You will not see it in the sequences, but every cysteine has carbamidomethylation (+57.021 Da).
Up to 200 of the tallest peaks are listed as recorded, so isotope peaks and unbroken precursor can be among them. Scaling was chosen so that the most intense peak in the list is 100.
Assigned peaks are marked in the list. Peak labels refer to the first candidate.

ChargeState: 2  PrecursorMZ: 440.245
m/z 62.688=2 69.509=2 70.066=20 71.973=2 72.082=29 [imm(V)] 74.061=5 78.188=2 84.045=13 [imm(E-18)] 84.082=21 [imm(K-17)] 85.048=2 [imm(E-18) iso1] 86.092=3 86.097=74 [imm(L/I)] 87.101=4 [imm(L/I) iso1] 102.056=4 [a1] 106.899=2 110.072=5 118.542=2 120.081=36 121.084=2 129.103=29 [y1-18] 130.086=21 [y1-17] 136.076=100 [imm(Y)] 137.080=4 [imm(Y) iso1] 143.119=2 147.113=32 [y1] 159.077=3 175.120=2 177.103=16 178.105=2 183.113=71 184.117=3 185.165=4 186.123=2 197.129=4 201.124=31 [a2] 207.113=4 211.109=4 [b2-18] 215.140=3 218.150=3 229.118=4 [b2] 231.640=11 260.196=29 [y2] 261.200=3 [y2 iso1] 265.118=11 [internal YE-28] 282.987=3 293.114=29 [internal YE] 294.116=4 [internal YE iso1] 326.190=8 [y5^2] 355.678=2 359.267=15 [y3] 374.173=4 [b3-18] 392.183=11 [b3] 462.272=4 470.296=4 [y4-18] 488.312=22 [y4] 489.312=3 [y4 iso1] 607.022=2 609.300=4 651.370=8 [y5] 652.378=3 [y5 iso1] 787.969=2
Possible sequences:
  EVYEVLK (0.99)
Formula: C41H66N8O13
Matched intensity: 70%
Backbone bonds with an ion: 5 of 6
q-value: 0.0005
Taxon: Helicobacter pylori

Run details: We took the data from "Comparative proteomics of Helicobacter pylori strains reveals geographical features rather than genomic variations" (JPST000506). Sample details: organism: Helicobacter pylori. Proteolysis was carried out with trypsin.